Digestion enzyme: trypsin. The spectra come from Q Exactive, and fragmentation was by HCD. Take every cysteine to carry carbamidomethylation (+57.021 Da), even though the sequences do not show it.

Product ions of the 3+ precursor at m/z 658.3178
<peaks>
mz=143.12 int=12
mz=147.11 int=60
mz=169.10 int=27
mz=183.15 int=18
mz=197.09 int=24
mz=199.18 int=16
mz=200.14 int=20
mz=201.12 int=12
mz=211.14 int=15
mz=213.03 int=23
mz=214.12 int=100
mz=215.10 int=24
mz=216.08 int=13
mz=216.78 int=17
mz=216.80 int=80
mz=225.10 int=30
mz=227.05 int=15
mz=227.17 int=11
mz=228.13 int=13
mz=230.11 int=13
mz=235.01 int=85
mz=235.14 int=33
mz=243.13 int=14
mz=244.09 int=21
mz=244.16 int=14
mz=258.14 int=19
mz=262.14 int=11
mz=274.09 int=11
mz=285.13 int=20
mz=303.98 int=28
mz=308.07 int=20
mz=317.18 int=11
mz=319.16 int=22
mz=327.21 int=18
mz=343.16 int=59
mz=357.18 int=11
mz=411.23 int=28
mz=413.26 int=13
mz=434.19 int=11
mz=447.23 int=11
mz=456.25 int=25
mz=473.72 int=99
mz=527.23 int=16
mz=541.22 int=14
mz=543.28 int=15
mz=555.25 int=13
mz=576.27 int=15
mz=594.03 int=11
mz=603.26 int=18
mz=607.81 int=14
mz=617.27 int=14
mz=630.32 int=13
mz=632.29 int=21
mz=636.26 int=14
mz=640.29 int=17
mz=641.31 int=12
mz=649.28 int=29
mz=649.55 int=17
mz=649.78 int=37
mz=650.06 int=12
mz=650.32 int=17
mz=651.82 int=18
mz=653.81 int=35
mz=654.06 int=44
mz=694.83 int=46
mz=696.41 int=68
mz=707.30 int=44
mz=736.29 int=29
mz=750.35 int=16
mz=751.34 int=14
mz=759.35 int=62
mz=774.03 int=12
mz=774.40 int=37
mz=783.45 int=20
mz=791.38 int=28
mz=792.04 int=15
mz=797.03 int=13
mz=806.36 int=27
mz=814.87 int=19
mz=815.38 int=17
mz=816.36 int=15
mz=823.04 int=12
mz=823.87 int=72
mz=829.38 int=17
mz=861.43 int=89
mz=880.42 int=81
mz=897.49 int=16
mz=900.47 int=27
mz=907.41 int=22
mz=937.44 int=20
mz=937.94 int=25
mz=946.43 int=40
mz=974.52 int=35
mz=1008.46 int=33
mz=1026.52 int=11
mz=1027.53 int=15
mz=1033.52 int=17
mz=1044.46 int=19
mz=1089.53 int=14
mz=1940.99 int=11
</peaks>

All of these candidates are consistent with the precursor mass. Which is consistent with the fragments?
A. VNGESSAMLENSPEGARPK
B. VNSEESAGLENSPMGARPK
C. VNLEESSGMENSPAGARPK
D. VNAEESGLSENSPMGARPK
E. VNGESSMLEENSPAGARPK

C (VNLEESSGMENSPAGARPK). b and y ions matched: 5 for A, 5 for B, 16 for C, 5 for D and 9 for E.

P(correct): 0.99
Ion assignments: 147.11 -> y1, 197.09 -> b2-NH3, 214.12 -> b2, 244.16 -> y2, 327.21 -> b3, 357.18 -> internal-NLE, 456.25 -> b4, 607.81 -> y12(2+), 694.83 -> y14(2+), 696.41 -> y7, 750.35 -> y15-H2O(2+), 759.35 -> b7, 783.45 -> y8, 814.87 -> y16-H2O(2+), 816.36 -> b8, 823.87 -> y16(2+), 880.42 -> y17(2+), 897.49 -> y9, 937.44 -> y18(2+), 937.94 -> y18(2+) M+1, 1026.52 -> y10
Another precursor seems to contribute: CM[Oxidation]TTVSWDGDK/2 at m/z 658.27, with 262.14 -> y2, 308.07 -> b2, 319.16 -> y3, 434.19 -> y4, 707.30 -> y6, 806.36 -> y7, 907.41 -> y8, 1008.46 -> y9